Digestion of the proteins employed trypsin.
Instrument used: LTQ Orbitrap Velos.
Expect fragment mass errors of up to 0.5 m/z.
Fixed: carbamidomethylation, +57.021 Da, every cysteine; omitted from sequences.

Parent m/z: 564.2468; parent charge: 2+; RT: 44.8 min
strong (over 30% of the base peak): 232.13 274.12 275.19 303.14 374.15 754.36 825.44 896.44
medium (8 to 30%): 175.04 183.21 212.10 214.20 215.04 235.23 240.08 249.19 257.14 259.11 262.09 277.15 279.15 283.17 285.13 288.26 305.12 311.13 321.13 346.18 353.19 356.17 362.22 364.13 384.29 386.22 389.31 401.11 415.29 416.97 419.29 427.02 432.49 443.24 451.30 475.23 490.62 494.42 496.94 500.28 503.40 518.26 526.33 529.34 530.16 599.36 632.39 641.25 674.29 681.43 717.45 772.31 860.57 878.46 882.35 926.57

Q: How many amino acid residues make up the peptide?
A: Residue count: 10.

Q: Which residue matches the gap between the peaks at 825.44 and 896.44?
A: Spacing 71.00 -> alanine (A), residue mass 71.04.

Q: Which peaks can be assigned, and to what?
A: 175.04 y1, 451.30 y3, 754.36 y6, 825.44 y7, 896.44 y8, 232.13 b2, 303.14 b3, 374.15 b4, 878.46 y8-18, 285.13 b3-18, 356.17 b4-18, 443.24 b5-18, 275.19 a3, 346.18 a4

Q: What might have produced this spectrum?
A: ACAASTDFER
Conf.: very strong
Close rivals: -

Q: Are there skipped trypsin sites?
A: There are none.

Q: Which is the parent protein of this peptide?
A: Large ribosomal subunit protein eL14 (RPL14, Q25278), residues 101 to 110 (not unique: other genes encoding it, 1).

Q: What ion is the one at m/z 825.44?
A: Ion y7 is the peak at m/z 825.44: the last 7 residues (ASTDFER), charge 1+.